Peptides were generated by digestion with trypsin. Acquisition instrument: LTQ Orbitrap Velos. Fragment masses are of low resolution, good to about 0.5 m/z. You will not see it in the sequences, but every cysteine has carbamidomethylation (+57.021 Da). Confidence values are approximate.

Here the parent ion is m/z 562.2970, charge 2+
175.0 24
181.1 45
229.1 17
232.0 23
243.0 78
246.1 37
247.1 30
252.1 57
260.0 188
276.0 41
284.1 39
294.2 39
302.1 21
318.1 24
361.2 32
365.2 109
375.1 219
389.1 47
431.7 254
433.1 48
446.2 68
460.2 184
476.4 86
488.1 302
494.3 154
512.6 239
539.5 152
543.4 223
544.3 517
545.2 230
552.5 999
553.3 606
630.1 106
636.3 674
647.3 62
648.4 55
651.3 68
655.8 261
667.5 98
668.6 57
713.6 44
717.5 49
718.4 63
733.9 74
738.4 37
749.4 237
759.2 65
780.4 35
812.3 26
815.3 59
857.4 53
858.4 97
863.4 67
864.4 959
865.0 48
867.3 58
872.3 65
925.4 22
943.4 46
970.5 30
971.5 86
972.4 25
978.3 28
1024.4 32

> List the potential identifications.
* VCDIAAELAR(+6) (99%)

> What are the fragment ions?
| m/z | ion |
|---|---|
| 181.1 | y1 |
| 232.0 | a2 |
| 252.1 | y2 |
| 260.0 | b2 |
| 365.2 | y3 |
| 375.1 | b3 |
| 460.2 | a4 |
| 488.1 | b4 |
| 494.3 | y4 |
| 512.6 | y9++ |
| 630.1 | b6 |
| 636.3 | y6 |
| 749.4 | y7 |
| 759.2 | b7 |
| 864.4 | y8 |
| 872.3 | b8 |
| 925.4 | b9-H2O |
| 943.4 | b9 |
| 1024.4 | y9 |

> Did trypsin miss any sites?
No missed sites.

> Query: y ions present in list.
y1, y2, y3, y4, y6, y7, y8 and y9.

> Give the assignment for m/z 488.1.
For m/z 488.1, the assignment is b4: the first 4 residues (VCDI), charge 1+.

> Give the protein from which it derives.
Importin-5 (IPO5, O00410), residues 109 to 118.